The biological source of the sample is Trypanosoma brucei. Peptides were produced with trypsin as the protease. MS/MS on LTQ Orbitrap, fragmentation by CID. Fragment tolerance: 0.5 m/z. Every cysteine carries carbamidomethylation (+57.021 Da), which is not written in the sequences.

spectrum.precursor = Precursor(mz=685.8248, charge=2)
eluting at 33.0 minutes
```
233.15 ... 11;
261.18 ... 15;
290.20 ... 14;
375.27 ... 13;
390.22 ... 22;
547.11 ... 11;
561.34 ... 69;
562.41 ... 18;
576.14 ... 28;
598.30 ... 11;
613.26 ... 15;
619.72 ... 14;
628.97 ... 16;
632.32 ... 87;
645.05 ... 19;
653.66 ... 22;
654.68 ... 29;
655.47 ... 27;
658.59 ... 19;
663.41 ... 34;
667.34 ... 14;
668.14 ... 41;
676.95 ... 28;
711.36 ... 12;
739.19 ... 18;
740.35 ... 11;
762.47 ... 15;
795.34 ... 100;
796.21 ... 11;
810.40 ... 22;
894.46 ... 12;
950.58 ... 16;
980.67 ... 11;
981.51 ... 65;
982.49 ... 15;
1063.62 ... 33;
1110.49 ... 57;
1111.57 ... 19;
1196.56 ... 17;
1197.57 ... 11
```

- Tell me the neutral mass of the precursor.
  From (m/z − 1.00728) × 2 we get 1369.635 Da.

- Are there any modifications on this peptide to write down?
  Modifications to report: none.

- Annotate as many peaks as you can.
  375.27 -> y3 +AER; 561.34 -> y5 +GE; 632.32 -> y6 +A; 795.34 -> y7 +Y; 981.51 -> y8 +W; 1110.49 -> y9 +E; 261.18 -> b2 +FL; 390.22 -> b3 +E; 810.40 -> b6 +WYA; 1196.56 -> b10; 233.15 -> a2; 711.36 -> a5; 676.95 -> p-H2O 2+; 562.41 -> y5 iso1; 796.21 -> y7 iso1; 982.49 -> y8 iso1; 1111.57 -> y9 iso1; 1197.57 -> b10 iso1

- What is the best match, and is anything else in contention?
  - FLEWYAGEAER: high

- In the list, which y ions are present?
  y3, y5, y6, y7, y8 and y9.

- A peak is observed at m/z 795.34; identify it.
  The annotation at m/z 795.34 is y7, which stands for the last 7 residues (YAGEAER), charge 1+.

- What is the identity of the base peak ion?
  m/z 795.34 is y7: the last 7 residues (YAGEAER), charge 1+.